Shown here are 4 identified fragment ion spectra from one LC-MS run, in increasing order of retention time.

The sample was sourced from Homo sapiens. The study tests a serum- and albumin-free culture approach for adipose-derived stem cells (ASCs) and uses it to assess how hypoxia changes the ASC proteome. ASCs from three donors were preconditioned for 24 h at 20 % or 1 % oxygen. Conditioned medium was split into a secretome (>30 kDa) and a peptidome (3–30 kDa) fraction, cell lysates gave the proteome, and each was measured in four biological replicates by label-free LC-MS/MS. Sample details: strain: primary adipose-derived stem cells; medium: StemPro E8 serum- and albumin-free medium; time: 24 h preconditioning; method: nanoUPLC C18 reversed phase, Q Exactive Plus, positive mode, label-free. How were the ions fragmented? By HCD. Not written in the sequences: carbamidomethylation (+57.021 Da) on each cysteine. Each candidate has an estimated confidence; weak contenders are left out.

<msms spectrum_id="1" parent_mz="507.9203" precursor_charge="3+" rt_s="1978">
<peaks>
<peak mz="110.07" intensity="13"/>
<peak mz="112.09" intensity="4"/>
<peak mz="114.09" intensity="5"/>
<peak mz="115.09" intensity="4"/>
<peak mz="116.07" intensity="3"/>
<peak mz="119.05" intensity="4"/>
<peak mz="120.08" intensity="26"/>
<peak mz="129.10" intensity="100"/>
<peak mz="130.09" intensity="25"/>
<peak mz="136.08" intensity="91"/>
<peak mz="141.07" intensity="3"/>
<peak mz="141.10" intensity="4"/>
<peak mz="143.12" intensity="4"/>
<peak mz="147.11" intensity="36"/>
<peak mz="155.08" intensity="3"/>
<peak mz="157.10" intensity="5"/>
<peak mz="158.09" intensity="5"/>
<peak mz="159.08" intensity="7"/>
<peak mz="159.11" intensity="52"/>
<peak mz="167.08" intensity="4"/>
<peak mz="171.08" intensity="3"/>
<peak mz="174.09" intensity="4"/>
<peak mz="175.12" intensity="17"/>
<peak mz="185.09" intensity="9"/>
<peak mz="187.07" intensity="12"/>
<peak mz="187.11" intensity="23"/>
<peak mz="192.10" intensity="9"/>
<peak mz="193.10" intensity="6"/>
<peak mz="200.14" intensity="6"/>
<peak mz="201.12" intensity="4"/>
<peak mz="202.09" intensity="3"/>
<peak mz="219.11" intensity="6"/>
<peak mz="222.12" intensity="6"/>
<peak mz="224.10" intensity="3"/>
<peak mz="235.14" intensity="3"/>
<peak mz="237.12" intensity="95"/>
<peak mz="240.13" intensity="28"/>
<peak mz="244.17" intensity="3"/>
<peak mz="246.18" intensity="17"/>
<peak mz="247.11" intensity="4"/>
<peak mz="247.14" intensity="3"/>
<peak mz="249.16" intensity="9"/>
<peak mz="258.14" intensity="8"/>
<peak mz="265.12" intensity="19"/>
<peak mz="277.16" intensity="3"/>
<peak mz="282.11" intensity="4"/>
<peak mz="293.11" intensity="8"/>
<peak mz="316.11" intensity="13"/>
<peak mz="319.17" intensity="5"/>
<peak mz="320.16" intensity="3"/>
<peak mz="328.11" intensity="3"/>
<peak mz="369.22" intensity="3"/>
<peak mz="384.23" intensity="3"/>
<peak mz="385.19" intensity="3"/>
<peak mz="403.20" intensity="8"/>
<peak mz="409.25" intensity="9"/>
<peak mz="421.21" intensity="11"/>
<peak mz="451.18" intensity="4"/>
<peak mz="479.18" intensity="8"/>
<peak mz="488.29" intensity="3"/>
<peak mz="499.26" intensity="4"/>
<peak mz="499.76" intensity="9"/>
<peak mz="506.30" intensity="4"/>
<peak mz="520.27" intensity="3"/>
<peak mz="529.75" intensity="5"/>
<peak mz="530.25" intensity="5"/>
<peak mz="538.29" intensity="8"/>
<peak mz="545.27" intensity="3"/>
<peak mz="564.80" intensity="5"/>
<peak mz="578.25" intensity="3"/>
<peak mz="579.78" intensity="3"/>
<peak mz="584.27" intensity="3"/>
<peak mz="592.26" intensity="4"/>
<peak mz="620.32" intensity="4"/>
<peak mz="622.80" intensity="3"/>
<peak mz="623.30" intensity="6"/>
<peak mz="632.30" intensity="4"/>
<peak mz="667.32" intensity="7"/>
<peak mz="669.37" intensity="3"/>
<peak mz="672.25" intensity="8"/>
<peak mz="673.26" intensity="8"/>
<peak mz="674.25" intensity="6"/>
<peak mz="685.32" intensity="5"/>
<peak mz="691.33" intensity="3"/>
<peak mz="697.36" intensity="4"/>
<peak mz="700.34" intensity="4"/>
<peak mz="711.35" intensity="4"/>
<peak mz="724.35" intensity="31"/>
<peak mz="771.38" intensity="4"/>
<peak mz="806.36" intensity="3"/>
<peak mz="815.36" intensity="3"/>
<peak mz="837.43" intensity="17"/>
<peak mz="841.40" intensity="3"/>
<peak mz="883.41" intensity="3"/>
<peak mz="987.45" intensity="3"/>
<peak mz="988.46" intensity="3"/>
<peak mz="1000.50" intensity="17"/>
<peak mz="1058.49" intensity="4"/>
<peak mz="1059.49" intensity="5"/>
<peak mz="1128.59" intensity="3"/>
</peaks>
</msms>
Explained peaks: y1 147.11, y2 246.18, y3 409.25, y4 538.29, y6 724.35, y7 837.43, y8 1000.50, y9 1128.59, y9 2+ 564.80, b2 265.12, b5 685.32, y1-H2O 129.10, y1-NH3 130.09, y4-H2O 520.27, y10-H2O 2+ 620.32, b2-H2O 247.11, a2 237.12, int. GEE 316.11, int. YEK-H2O 403.20, int. YEK 421.21, int. GEEY 479.18, int. YEKY 584.27, imm Y 136.08
Candidate peptides:
  TYEKYLGEEYVK - 99%
Protein's organism: Homo sapiens | Measured neutral mass: 1520.739 Da

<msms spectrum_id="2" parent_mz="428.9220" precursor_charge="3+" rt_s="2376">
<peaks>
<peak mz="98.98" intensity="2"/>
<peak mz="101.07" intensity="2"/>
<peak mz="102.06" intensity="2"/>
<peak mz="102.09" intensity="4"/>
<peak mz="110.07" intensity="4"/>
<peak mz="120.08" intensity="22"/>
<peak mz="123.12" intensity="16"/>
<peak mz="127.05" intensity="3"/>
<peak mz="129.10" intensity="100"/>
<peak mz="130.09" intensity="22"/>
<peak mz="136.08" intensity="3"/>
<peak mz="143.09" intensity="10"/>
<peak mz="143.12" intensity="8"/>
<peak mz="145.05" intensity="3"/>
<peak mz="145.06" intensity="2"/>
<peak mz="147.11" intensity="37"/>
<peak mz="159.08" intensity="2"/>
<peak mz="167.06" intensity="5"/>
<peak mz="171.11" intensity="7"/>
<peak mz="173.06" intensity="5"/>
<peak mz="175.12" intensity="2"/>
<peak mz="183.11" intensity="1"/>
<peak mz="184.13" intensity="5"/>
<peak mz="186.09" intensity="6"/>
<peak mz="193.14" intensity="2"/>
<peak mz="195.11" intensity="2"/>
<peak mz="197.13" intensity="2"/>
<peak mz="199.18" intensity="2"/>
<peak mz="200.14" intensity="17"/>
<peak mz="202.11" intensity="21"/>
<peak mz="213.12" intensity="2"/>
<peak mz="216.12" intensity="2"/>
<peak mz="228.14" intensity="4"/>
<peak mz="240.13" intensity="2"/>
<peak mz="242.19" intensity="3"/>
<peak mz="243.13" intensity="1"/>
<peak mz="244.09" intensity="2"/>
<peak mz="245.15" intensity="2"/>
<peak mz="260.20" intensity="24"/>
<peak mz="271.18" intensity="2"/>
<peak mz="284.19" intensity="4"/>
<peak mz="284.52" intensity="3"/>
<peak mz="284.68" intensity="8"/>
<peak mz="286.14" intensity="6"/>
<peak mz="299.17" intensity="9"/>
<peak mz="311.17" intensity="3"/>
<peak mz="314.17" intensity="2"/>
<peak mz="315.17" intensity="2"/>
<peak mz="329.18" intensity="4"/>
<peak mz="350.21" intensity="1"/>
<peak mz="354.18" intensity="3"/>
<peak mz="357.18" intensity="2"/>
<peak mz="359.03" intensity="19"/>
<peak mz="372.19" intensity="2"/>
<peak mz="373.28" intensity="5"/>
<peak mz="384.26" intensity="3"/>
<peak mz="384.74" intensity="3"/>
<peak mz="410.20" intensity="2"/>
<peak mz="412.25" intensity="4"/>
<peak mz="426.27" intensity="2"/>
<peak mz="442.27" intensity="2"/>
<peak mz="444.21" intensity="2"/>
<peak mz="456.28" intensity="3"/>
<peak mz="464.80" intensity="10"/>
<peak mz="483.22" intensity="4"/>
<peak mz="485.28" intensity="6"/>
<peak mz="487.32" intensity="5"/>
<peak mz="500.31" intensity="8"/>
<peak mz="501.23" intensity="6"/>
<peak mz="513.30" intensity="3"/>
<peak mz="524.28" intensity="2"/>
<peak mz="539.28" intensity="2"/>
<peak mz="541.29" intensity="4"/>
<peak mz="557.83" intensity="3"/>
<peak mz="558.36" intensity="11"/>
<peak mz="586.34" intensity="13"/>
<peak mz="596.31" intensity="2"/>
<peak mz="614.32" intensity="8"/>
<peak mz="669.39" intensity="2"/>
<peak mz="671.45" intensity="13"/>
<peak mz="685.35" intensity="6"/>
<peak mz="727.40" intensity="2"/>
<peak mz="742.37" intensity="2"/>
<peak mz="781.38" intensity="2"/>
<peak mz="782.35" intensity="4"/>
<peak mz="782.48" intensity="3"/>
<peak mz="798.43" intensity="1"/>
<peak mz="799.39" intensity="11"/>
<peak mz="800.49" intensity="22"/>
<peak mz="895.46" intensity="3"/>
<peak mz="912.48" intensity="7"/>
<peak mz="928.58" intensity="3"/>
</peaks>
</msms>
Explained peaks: y1 147.11, y2 260.20, y3 373.28, y4 487.32, y5 558.36, y6 671.45, y7 800.49, y8 928.58, y8 2+ 464.80, y9 2+ 500.31, y10 2+ 557.83, y11 2+ 586.34, b2 171.11, b3 286.14, b4 357.18, b6 614.32, b7 727.40, b8 798.43, b9 912.48, y1-H2O 129.10, y1-NH3 130.09, y2-H2O 242.19, y7-H2O 782.48, y8-NH3 2+ 456.28, b6-H2O 596.31, b9-NH3 895.46, a2 143.12, a4 329.18, int. GDA 244.09, int. LAN 299.17, int. ELA 314.17, int. DAK 315.17, int. GDAK 372.19, int. LANI 412.25, int. AKEL 442.27, int. DAKE 444.21, imm E 102.06
Candidate peptides:
  LGDAKELANILK - 99%
Protein's organism: Homo sapiens | Measured neutral mass: 1283.744 Da

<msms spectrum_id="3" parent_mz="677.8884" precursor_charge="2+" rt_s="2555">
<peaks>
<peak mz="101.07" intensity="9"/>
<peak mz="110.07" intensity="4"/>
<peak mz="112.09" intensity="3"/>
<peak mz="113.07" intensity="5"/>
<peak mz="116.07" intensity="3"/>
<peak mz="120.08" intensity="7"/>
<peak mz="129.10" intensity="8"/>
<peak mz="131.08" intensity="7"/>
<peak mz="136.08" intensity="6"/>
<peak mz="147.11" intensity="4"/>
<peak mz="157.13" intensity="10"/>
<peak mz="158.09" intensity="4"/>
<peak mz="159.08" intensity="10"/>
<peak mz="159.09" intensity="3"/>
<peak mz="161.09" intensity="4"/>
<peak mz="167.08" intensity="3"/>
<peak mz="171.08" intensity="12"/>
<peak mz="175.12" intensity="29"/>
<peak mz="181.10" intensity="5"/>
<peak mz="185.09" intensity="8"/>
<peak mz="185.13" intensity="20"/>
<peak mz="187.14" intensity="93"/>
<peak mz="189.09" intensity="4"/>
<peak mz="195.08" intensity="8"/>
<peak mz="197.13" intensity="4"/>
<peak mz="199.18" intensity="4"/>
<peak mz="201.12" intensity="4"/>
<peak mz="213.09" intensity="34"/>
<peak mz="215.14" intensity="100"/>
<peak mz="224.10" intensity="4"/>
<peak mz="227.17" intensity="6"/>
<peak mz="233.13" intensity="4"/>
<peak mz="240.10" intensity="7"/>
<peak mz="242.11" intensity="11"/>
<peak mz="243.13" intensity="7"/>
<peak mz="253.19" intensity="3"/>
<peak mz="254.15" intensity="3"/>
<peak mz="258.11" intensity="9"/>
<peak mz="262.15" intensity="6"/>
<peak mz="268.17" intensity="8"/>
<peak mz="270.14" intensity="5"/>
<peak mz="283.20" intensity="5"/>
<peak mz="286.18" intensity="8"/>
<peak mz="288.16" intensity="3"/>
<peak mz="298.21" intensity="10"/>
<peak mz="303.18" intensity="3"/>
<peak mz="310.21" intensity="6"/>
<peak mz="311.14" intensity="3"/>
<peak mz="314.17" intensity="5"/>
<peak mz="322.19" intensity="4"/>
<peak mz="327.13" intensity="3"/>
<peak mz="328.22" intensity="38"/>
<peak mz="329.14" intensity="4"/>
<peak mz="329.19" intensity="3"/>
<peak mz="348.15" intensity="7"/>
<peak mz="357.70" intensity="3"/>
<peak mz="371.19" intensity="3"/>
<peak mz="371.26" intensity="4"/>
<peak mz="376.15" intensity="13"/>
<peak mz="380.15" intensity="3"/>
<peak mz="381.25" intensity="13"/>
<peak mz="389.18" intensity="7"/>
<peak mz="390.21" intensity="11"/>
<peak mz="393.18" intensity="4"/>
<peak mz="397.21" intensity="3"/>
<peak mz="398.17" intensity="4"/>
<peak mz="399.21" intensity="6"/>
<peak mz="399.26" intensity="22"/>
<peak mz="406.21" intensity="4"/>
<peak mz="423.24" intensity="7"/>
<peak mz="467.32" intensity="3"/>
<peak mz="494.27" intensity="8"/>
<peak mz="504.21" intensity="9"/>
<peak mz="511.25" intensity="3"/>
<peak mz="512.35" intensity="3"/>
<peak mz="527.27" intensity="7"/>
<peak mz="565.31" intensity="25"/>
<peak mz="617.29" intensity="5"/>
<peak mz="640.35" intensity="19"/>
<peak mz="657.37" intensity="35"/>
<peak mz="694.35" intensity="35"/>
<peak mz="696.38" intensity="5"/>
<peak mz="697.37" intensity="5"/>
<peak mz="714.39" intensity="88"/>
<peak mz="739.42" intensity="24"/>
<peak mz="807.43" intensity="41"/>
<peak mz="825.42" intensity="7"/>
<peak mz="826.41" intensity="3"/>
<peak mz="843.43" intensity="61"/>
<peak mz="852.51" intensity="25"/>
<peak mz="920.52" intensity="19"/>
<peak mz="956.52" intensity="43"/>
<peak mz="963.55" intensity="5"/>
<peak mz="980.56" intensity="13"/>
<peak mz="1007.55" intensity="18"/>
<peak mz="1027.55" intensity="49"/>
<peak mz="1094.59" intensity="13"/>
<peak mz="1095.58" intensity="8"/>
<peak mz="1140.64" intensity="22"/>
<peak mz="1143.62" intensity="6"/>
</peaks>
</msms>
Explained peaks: y1 175.12, y2 303.18, y3 390.21, y6 657.37, y6 2+ 329.19, y7 714.39, y7 2+ 357.70, y8 843.43, y9 956.52, y10 1027.55, y11 1140.64, b2 215.14, b3 328.22, b4 399.26, b5 512.35, y1-NH3 158.09, y7-H2O 696.38, y7-NH3 697.37, y8-H2O 825.42, y8-NH3 826.41, b2-H2O 197.13, b3-H2O 310.21, b4-H2O 381.25, a2 187.14, a4 371.26, int. LA-CO 157.13, int. LA 185.13, int. LL-CO 199.18, int. LS 201.12, int. LL 227.17, int. LE 243.13, int. PGL 268.17, int. LLA 298.21, int. ALE 314.17, int. ALEG 371.19, int. LEGP 397.21, imm Q 101.07, imm R-NH3 112.09
Candidate peptides:
  TLLALEGPGLSQR - 99%
Protein's organism: Homo sapiens | Measured neutral mass: 1353.762 Da

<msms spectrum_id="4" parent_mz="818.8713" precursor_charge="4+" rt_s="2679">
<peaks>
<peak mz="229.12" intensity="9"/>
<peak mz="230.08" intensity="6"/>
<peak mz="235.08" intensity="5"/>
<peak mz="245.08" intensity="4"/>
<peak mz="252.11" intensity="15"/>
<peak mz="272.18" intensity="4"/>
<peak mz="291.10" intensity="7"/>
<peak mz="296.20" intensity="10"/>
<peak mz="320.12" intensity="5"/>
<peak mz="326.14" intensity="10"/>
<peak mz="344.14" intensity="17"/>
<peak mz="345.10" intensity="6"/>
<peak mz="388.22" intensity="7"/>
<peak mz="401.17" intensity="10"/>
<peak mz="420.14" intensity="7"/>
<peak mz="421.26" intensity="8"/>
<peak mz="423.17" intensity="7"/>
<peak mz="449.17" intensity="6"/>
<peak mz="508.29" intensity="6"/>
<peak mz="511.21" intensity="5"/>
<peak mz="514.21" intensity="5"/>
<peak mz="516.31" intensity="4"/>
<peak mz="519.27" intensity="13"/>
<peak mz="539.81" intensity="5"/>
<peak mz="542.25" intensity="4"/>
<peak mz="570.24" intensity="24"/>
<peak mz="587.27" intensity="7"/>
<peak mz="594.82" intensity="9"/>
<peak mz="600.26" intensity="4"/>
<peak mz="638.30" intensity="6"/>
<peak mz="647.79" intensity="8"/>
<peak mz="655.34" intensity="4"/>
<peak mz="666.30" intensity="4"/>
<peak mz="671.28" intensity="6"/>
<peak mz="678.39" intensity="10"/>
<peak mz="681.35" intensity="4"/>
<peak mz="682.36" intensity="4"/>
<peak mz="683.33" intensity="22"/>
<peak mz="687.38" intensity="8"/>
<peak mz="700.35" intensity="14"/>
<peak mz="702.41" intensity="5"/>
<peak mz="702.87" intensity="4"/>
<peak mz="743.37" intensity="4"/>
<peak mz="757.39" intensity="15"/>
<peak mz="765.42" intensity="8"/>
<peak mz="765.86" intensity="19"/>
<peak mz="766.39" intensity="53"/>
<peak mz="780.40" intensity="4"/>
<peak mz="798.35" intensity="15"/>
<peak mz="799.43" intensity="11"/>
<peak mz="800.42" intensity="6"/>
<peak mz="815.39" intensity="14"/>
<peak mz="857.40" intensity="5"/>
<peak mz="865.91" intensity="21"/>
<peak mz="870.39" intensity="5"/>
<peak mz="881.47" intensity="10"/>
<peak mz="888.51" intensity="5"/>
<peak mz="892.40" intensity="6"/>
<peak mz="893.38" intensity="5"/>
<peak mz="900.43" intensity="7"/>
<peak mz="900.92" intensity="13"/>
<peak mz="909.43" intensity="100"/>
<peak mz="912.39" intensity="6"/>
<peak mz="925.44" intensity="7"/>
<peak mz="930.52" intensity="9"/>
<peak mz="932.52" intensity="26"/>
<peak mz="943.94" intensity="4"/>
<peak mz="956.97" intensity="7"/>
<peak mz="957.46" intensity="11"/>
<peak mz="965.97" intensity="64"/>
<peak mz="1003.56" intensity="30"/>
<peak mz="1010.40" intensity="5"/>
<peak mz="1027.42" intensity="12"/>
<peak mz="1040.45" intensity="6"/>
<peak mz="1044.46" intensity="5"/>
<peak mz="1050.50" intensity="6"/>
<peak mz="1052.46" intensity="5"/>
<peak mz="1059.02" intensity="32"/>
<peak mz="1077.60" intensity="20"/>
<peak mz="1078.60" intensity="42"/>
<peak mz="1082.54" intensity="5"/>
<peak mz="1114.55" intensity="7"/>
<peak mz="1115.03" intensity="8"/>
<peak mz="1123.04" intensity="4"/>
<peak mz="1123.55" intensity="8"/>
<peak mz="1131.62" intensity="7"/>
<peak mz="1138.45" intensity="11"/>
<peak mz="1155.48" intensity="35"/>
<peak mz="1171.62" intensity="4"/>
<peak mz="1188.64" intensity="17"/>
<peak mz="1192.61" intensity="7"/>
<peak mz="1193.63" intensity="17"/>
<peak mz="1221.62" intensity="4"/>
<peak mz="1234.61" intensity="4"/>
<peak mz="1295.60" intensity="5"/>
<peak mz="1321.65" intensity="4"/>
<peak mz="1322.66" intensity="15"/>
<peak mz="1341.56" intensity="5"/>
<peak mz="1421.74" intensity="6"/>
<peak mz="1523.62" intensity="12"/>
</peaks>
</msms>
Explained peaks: y4 638.30, y7 2+ 519.27, y11 2+ 765.86, y12 2+ 815.39, y13 2+ 865.91, y14 2+ 909.43, y15 2+ 965.97, y16 2+ 1059.02, y17 2+ 1123.04, b2 252.11, b4 423.17, b5 570.24, b6 683.33, b7 798.35, b8 912.39, b9 1027.42, b9 2+ 514.21, b10 1155.48, b11 1341.56, b11 2+ 671.28, y13-NH3 2+ 857.40, y14-H2O 2+ 900.43, y14-NH3 2+ 900.92, y15-H2O 2+ 956.97, y15-NH3 2+ 957.46, y16-NH3 2+ 1050.50, b2-NH3 235.08, b6-NH3 666.30, b9-NH3 1010.40, b10-NH3 1138.45, a5 542.25, int. LD 229.12, int. DN 230.08, int. DND 345.10, y17 2+ isotope 1123.55
Candidate peptides:
  NHGNFLDNDQWLSTVSQYDRDKYWNR picked at isotope +1 - 90%
Protein's organism: Homo sapiens | Measured neutral mass: 3271.456 Da (M+1 peak)